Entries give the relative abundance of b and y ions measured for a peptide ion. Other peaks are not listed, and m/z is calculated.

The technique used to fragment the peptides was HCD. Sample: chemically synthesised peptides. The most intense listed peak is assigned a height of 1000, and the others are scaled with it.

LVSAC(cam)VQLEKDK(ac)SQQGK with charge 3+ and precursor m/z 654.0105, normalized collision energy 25
213.160 100 "b2"
300.192 10 "b3"
665.852 20 "y11^2"
715.386 20 "y12^2"
795.401 80 "y13^2"
830.920 70 "y14^2"
874.436 1000 "y15^2"
923.970 60 "y16^2"

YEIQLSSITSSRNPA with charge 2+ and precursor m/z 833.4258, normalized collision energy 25
187.108 319 "y2"
293.113 56 "b2"
301.151 83 "y3"
406.197 139 "b3"
423.227 56 "y8^2"
457.252 97 "y4"
534.256 264 "b4"
544.284 139 "y5"
630.831 42 "y12^2"
631.316 306 "y6"
647.340 236 "b5"
683.354 28 "b12^2"
732.363 722 "y7"
734.372 83 "b6"
740.376 111 "b13^2"
788.902 56 "b14^2"
821.404 56 "b7"
845.448 250 "y8"
932.480 403 "y9"
934.488 56 "b8"
1019.512 1000 "y10"
1035.536 42 "b9"
1132.596 333 "y11"
1260.654 167 "y12"
1365.701 83 "b12"
1479.744 181 "b13"

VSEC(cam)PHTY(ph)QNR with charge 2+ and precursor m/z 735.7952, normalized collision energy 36
175.119 110 "y1"
187.108 110 "b2"
289.162 60 "y2"
316.150 70 "b3"
417.220 70 "y3"
449.682 470 "y6^2"
476.181 50 "b4"
498.208 610 "y7^2"
578.224 180 "y8^2"
642.745 60 "y9^2"
660.250 240 "y4"
686.261 260 "y10^2"
710.293 50 "b6"
761.298 590 "y5"
898.357 320 "y6"
995.409 1000 "y7"
1155.440 60 "y8"
1284.483 10 "y9"
1371.515 30 "y10"

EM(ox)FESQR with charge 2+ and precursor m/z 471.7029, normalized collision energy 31
175.119 130 "y1"
277.085 80 "b2"
303.178 70 "y2"
333.664 30 "y5^2"
390.210 640 "y3"
407.182 10 "y6^2"
424.154 10 "b3"
519.252 450 "y4"
666.321 1000 "y5"

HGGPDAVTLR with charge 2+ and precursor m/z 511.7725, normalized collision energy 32
175.119 150 "y1"
195.088 710 "b2"
252.109 150 "b3"
288.203 20 "y2"
368.175 10 "b8^2"
386.222 50 "y7^2"
389.251 40 "y3"
464.189 140 "b5"
488.319 60 "y4"
535.226 30 "b6"
559.356 420 "y5"
634.294 50 "b7"
674.383 80 "y6"
735.342 20 "b8"
771.436 220 "y7"
828.457 560 "y8"
848.426 20 "b9"
885.479 1000 "y9"

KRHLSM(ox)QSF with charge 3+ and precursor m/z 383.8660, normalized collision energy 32
166.086 1000 "y1"
211.635 30 "b3^2"
253.118 170 "y2"
268.177 240 "b4^2"
285.203 100 "b2"
311.693 170 "b5^2"
385.211 260 "b6^2"
422.262 90 "b3"
449.240 110 "b7^2"
492.756 30 "b8^2"
535.346 230 "b4"
622.378 140 "b5"
769.414 80 "b6"

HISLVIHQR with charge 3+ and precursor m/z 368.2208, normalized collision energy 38
175.119 600 "y1"
220.622 350 "y3^2"
251.150 930 "b2"
277.164 60 "y4^2"
303.178 520 "y2"
326.698 20 "y5^2"
338.182 400 "b3"
440.236 1000 "y3"
451.266 290 "b4"
550.335 90 "b5"
553.320 540 "y4"
652.389 290 "y5"
765.473 80 "y6"
852.505 150 "y7"

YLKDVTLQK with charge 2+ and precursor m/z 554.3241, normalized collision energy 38
147.113 420 "y1"
275.171 340 "y2"
277.155 140 "b2"
388.255 300 "y3"
405.250 40 "b3"
416.250 270 "y7^2"
472.792 70 "y8^2"
489.303 360 "y4"
520.277 230 "b4"
588.372 350 "y5"
619.345 90 "b5"
703.398 1000 "y6"
720.393 160 "b6"
831.493 900 "y7"
833.477 70 "b7"
944.578 150 "y8"

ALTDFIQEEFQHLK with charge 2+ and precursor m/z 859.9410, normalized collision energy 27
147.113 160 "y1"
185.128 460 "b2"
260.197 220 "y2"
286.176 150 "b3"
397.256 390 "y3"
401.203 300 "b4"
525.314 160 "y4"
529.767 40 "y8^2"
548.271 660 "b5"
586.309 80 "y9^2"
659.843 290 "y10^2"
661.356 270 "b6"
672.383 300 "y5"
717.357 240 "y11^2"
730.346 30 "b12^2"
767.880 760 "y12^2"
789.414 70 "b7"
801.425 360 "y6"
824.422 100 "y13^2"
918.457 60 "b8"
930.468 560 "y7"
1047.499 60 "b9"
1058.526 1000 "y8"
1171.611 630 "y9"
1194.568 20 "b10"
1318.679 210 "y10"
1322.626 20 "b11"
1433.706 190 "y11"
1459.685 50 "b12"
1534.754 170 "y12"
1572.769 60 "b13"

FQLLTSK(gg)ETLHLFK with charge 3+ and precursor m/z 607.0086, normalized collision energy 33
147.113 310 "y1"
204.136 290 "y3^2"
276.134 1000 "b2"
294.181 410 "y2"
389.218 240 "b3"
407.265 220 "y3"
502.302 50 "b4"
544.324 310 "y4"
565.322 140 "y8^2"
603.350 30 "b5"
608.838 300 "y9^2"
657.408 120 "y5"
659.362 650 "y10^2"
715.904 390 "y11^2"
758.456 220 "y6"
772.446 490 "y12^2"
836.475 100 "y13^2"
887.499 330 "y7"
1129.636 100 "y8"
1216.668 170 "y9"
1317.716 220 "y10"

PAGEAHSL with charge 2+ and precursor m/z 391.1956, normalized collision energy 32
110.071 1000 "imm H"
132.102 170 "y1"
169.097 240 "b2"
219.134 160 "y2"
226.119 50 "b3"
282.132 320 "b6^2"
325.648 120 "b7^2"
355.161 110 "b4"
356.193 310 "y3"
426.198 130 "b5"
427.230 80 "y4"
613.294 120 "y6"
684.331 350 "y7"

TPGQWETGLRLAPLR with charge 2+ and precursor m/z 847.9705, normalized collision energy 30
175.119 670 "y1"
199.108 50 "b2"
384.188 50 "b4"
385.256 210 "y3"
456.293 100 "y4"
498.819 290 "y9^2"
569.377 150 "y5"
570.267 40 "b5"
656.380 120 "y11^2"
699.310 50 "b6"
720.410 40 "y12^2"
748.920 1000 "y13^2"
797.447 360 "y14^2"
996.631 160 "y9"
1126.564 50 "b10"
1310.685 140 "b12"
1520.822 270 "b14"